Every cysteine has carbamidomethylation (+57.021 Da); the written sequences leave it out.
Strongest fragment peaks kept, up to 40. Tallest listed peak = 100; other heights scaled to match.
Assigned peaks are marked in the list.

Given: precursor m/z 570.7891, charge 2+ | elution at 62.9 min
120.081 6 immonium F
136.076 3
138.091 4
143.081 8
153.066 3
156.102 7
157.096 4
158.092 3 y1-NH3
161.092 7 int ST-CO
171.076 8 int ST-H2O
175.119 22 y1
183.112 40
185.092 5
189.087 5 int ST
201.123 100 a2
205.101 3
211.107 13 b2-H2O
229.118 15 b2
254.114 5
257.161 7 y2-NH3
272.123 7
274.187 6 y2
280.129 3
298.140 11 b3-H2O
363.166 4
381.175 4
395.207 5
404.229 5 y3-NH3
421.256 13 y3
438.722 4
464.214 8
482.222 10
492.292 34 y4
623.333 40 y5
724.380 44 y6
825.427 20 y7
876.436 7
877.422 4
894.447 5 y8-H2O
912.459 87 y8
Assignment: EVSTTMAFVR
Estimated probability: 99%
PTMs: none | Elemental formula: C49H81N13O16S | Calculated mass: 1139.5645 Da | Backbone bonds with an ion: 8 of 9 | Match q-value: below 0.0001 | Source protein: Pyruvate dehydrogenase E1 component (aceE, Q1LP44) | Taxon: Cupriavidus metallidurans | Residues whose order the peaks leave open: E1-V2

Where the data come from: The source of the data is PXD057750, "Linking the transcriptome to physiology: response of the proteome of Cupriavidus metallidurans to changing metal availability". The sample was sourced from Cupriavidus metallidurans CH34. Proteolysis: trypsin. Tandem mass spectra were obtained on Orbitrap Exploris 480 by means of HCD fragmentation.